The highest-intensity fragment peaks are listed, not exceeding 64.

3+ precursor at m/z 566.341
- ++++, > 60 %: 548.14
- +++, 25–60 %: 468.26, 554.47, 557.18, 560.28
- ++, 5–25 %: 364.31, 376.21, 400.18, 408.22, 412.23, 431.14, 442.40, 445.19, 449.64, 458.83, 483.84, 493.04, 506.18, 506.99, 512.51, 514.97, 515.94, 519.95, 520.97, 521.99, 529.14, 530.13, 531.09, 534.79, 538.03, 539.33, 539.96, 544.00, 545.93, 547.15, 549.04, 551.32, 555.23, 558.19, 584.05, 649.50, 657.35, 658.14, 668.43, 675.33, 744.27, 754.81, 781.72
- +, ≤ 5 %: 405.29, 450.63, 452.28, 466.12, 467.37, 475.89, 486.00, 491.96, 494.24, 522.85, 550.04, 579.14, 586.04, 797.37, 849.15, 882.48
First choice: [TMT6plex]-VILLLTASQEPQR [very strong, 99%]
Modified residues: a TMT 6/10/11-plex tag on the N-terminus | Bond coverage: 7 of 12 | Measured neutral mass: 1696.001 Da | Stretches of unproven order: V1-L4, P11-R13
Ion assignments: 400.18 -> y_3, 408.22 -> y_7++, 458.83 -> y_8++, 468.26 -> b_7-H2O++, 520.97 -> b_8++, 529.14 -> y_4, 560.28 -> precursor-H2O+++, 649.50 -> b_10++, 657.35 -> y_5, 668.43 -> b_4, 744.27 -> y_6, 882.48 -> b_6

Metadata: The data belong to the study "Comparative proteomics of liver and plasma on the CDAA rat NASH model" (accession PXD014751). The analysed material came from Rattus norvegicus. Conditions of this sample: strain: Han Wistar (RjHan:WI); time: 12 weeks on diet; diet: CDAA and CSAA animals mixed in one TMT plex. Proteins were proteolysed with trypsin. The spectra come from Orbitrap Fusion Lumos, and fragmentation was by CID. The fragment scans are low resolution (about ±0.5 m/z).